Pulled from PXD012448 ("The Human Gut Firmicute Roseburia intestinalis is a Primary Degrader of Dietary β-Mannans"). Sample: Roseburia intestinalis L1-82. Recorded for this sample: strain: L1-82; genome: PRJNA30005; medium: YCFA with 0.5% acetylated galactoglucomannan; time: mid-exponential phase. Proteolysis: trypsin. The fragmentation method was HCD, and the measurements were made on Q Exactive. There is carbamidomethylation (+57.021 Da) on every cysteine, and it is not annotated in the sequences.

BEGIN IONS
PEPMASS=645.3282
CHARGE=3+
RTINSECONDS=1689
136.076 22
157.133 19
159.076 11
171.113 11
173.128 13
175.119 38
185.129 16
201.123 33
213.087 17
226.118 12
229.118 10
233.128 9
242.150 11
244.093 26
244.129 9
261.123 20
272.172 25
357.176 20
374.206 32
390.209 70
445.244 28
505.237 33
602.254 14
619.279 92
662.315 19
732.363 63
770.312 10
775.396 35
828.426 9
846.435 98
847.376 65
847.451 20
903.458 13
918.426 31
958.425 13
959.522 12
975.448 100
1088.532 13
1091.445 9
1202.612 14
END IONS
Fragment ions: {"y1": 175.119, "y3": 390.209, "y4": 505.237, "y5": 619.279, "y6": 732.363, "y8": 918.426, "y9": 975.448, "y10": 1088.532, "b2": 159.076, "b6": 662.315, "b7": 775.396, "b8": 846.435, "b9": 959.522, "b12": 1202.612, "y5-17": 602.254, "y9-17": 958.425, "b8-18": 828.426, "internal LA-28": 157.133, "internal LG": 171.113, "internal LA": 185.129, "internal DL-28": 201.123, "internal DL": 229.118, "internal PY-28": 233.128, "internal ALG": 242.150, "internal GAD": 244.093, "internal DK": 244.129, "internal PY": 261.123, "internal LGAD": 357.176, "internal PYL": 374.206, "internal PYLA": 445.244, "imm(Y)": 136.076}
Plausible peptides:
1. ASDKPYLALGADLNDSQR, probability 0.99
Matched intensity: 83%; Bonds covered: 11 of 17; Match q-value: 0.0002; Protein: DUF1002 domain-containing protein (RIL182_01082, C7G6H8); Taxon: Roseburia intestinalis; Measured neutral mass: 1932.963 Da